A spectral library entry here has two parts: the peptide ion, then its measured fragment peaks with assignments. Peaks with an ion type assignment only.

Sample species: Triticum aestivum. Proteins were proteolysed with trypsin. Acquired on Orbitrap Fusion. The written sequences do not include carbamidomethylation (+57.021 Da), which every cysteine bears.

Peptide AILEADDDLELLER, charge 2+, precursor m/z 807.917
1188.5712 : 100 = y10+ | 185.1280 : 99 = b2+ | 157.1331 : 73 = a2+ | 1117.5350 : 67 = y9+ | 243.1332 : 59 = LE internal | 215.1385 : 58 = LE-CO internal | 1317.6171 : 49 = y11+ | 298.2123 : 38 = b3+ | 1002.5071 : 38 = y8+ | 772.4587 : 32 = y6+ |
887.4855 : 30 = y7+ | 530.3278 : 30 = y4+ | 175.1187 : 30 = y1+ | 417.2442 : 28 = y3+ | 659.3732 : 27 = y5+ | 314.1705 : 25 = LEA internal | 1430.7009 : 24 = y12+ | 304.1623 : 23 = y2+ | 427.2553 : 16 = b4+ | 1299.6080 : 13 = y11-H2O+
Conf.: 99%